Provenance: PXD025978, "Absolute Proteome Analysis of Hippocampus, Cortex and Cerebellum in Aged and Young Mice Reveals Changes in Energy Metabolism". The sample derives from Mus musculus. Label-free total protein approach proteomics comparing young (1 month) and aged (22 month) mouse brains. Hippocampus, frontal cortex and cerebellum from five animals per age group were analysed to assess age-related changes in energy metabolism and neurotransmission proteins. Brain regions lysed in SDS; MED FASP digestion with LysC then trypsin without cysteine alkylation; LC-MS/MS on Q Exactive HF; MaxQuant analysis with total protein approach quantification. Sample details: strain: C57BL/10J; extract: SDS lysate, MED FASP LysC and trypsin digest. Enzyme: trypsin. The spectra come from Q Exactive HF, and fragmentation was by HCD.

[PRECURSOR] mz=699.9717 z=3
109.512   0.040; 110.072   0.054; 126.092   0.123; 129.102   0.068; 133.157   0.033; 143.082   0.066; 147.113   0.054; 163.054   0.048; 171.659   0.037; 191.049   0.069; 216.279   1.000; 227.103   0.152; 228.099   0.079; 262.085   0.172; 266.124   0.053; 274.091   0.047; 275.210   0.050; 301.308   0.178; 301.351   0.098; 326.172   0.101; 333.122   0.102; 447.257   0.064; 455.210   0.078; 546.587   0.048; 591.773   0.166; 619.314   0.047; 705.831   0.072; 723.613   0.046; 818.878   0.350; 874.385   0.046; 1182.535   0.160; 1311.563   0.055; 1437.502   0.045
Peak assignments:
147.113,y1
275.210,y2
447.257,y4
619.314,y6
1182.535,y11
591.773,y11^2
1311.563,y12
705.831,y13^2
818.878,y15^2
191.049,b2
262.085,b3
333.122,b4
129.102,y1-18
874.385,y16-18^2
163.054,a2
326.172,internal-PEV
455.210,internal-EPEV
110.072,imm. H
First choice: SCAAEPEVEPEAHEGDGDKK
How sure: 99%
Not ruled out: none
Modified residues: none | Elemental formula: C85H132N24O36S | Monoisotopic mass: 2096.8957 Da | Bond coverage: 11 of 19 | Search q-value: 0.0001 | Protein: Hepatoma-derived growth factor (Hdgf, P51859) | Protein's organism: Mus musculus | Stretches of unproven order: S1-C2, P6-E7, P10-E14, G15-D16, G17-D18